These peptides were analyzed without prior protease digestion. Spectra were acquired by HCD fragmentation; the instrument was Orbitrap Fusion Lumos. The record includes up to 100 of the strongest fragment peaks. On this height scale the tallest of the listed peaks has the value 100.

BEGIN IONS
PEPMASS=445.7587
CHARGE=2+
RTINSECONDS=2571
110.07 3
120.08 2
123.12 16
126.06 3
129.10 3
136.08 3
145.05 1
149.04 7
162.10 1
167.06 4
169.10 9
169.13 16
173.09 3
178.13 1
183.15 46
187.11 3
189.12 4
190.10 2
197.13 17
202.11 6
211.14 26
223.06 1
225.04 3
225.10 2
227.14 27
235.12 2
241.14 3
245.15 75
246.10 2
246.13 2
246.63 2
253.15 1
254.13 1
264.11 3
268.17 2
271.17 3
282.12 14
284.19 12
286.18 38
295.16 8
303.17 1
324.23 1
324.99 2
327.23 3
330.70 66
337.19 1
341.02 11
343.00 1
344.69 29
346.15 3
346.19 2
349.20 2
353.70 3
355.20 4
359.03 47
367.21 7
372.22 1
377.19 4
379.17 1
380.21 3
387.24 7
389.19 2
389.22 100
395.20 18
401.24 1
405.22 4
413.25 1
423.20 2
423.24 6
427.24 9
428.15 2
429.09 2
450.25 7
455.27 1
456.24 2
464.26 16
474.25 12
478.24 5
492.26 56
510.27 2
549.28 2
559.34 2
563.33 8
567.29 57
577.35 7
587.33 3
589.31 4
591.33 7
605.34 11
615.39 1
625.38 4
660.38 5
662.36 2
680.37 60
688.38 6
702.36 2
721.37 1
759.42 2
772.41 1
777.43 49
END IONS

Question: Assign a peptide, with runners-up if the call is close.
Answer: IPLGSHPVA
How sure: 0.99
Also possible: -

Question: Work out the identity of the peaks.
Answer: 189.12 (y2) | 286.18 (y3) | 423.24 (y4) | 510.27 (y5) | 567.29 (y6) | 680.37 (y7) | 777.43 (y8) | 389.22 (y8 2+) | 211.14 (b2) | 324.23 (b3) | 605.34 (b6) | 303.17 (b6 2+) | 401.24 (b8 2+) | 268.17 (y3-H2O) | 405.22 (y4-H2O) | 492.26 (y5-H2O) | 246.63 (y5-H2O 2+) | 549.28 (y6-H2O) | 662.36 (y7-H2O) | 759.42 (y8-H2O) | 380.21 (y8-H2O 2+) | 587.33 (b6-H2O) | 183.15 (a2) | 577.35 (a6) | 169.13 (internal PV-CO) | 197.13 (internal PV) | 225.10 (internal SH) | 235.12 (internal HP) | 264.11 (internal GSH-H2O) | 282.12 (internal GSH) | 355.20 (internal PLGS) | 379.17 (internal GSHP) | 395.20 (internal LGSH) | 589.31 (internal PLGSHP) | 110.07 (immonium H)

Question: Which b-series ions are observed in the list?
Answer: b2, b3, b6 and b8.

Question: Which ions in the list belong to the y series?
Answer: y2, y3, y4, y5, y6, y7 and y8.